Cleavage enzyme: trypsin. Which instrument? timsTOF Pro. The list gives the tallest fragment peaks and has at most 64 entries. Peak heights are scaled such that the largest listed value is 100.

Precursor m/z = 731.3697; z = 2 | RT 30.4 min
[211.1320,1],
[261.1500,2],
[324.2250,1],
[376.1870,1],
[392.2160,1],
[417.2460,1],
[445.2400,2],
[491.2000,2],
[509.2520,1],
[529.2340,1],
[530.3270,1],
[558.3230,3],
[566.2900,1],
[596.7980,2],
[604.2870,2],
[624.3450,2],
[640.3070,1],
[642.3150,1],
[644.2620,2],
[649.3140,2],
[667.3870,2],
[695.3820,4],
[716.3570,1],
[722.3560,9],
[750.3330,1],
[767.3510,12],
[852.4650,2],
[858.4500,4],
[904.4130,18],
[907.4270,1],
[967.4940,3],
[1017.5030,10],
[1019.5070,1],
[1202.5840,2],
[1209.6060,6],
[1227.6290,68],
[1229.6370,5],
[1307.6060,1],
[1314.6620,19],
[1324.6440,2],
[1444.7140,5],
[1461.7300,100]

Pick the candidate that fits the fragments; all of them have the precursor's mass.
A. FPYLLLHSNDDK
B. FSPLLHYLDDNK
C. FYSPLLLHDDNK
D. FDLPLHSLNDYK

FSPLLHYLDDNK (B). b and y ions with a match: 2 for A, 13 for B, 3 for C and 2 for D.

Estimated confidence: confident
Ions assigned: 261.1500 [y2+]; 376.1870 [y3+]; 491.2000 [y4+]; 604.2870 [y5+]; 767.3510 [y6+]; 904.4130 [y7+]; 1017.5030 [y8+]; 509.2520 [y8++]; 1227.6290 [y10+]; 1314.6620 [y11+]; 445.2400 [b4+]; 558.3230 [b5+]; 695.3820 [b6+]; 858.4500 [b7+]; 750.3330 [y6-NH3+]; 1209.6060 [y10-H2O+]; 649.3140 [b11-H2O++]; 417.2460 [a4+]; 530.3270 [a5+]; 667.3870 [a6+]; 722.3560 [precursor-H2O++]; 1461.7300 [precursor+]; 324.2250 [int PLL]; 529.2340 [int HYLD]; 624.3450 [int PLLHY]